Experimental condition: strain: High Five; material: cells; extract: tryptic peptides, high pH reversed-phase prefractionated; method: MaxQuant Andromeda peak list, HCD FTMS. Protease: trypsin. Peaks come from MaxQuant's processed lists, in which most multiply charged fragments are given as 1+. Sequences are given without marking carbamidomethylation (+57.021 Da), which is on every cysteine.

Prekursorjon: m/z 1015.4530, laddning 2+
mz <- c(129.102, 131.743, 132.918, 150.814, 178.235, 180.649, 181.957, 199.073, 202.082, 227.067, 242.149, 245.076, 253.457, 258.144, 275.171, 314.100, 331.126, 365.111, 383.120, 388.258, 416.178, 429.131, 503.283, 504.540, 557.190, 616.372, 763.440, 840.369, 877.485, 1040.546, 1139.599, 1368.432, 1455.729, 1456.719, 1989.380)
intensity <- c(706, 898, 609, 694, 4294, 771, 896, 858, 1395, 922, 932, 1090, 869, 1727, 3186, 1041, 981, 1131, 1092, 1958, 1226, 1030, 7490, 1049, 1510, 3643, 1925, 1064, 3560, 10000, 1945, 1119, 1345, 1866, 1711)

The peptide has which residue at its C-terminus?
Lysine (K)

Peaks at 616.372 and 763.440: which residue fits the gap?
The gap comes to 147.068. The residue that fits is phenylalanine (F), residue mass 147.068.

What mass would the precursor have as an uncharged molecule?
With 1.00728 as the proton mass, (m/z − 1.00728) × 2 = 2028.891 Da.

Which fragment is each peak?
275.171 → y2 +QK
388.258 → y3 +L
503.283 → y4 +D
616.372 → y5 +I
763.440 → y6 +F
877.485 → y7 +N
1040.546 → y8 +Y
1139.599 → y9 +V
1455.729 → y12 +DSN
245.076 → b2 +ED
129.102 → y1-H2O
258.144 → y2-NH3
227.067 → b2-H2O
314.100 → b3-H2O
429.131 → b4-NH3
557.190 → b5-H2O
202.082 → internal SN
331.126 → internal SNE
416.178 → internal DSNV

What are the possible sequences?
1) EDSNEDSNVYNFIDLQK - high, 99%

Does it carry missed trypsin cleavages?
Missed sites: 0.

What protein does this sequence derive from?
Probable RNA polymerase II nuclear localization protein SLC7A6OS (LOC113501196, A0A7E5WBH8, Trichoplusia ni), residues 101 to 117.